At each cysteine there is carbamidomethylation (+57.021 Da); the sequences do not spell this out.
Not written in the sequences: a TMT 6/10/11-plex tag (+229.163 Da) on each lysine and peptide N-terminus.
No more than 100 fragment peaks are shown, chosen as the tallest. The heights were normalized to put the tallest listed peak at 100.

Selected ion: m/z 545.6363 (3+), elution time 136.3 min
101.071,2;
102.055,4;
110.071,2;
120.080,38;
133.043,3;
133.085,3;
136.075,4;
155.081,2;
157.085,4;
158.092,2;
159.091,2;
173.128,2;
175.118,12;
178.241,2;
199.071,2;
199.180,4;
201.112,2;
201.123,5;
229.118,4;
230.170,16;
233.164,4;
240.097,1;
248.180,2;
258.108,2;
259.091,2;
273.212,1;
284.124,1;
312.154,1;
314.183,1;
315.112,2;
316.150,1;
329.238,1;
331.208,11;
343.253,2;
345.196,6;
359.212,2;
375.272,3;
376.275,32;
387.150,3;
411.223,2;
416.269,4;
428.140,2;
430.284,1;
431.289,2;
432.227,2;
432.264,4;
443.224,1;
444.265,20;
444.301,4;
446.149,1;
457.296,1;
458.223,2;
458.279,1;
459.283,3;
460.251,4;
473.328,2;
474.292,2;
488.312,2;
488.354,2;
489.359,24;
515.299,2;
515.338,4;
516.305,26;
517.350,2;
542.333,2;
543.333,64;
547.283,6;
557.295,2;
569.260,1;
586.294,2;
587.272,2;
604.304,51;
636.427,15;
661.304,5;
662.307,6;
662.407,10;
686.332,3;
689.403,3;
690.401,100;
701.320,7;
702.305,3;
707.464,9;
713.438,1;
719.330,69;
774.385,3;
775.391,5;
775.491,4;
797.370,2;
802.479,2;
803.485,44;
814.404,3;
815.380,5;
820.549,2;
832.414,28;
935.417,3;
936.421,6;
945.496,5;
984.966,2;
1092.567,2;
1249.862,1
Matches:
#1 DVVFLIDGSEGVR, 99%
Mods: only the fixed ones
Chemical formula: C70[13C]4H120N17[15N]O23
Matched intensity: 68%
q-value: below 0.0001
Protein: Collagen type VI alpha 3 chain (COL6A3, A0ABI7X184)
Measured neutral mass: 1633.887 Da
Residues the ladder does not order: G11-V12
Interpreted peaks:
102.055 → E immonium
120.080 → F immonium
158.092 → y(1)-NH3
175.118 → y(1)
201.123 → int. ID-CO
229.118 → int. ID
230.170 → tag ion
314.183 → y(3)-NH3
331.208 → y(3)
345.196 → b(1)
416.269 → a(2)
443.224 → y(4)-NH3
444.265 → b(2)
460.251 → y(4)
515.338 → a(3)
543.333 → b(3)
547.283 → y(5)
586.294 → y(6)-H2O
587.272 → y(6)-NH3
604.304 → y(6)
662.407 → a(4)
690.401 → b(4)
701.320 → y(7)-H2O
702.305 → y(7)-NH3
719.330 → y(7)
775.491 → a(5)
803.485 → b(5)
814.404 → y(8)-H2O
815.380 → y(8)-NH3
832.414 → y(8)
945.496 → y(9)
1092.567 → y(10)

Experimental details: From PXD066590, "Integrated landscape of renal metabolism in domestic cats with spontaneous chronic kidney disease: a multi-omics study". Source species: Felis catus. Experimental condition: material: kidney cortex. Digestion was done with trypsin. Analysis was carried out on Orbitrap Fusion Lumos.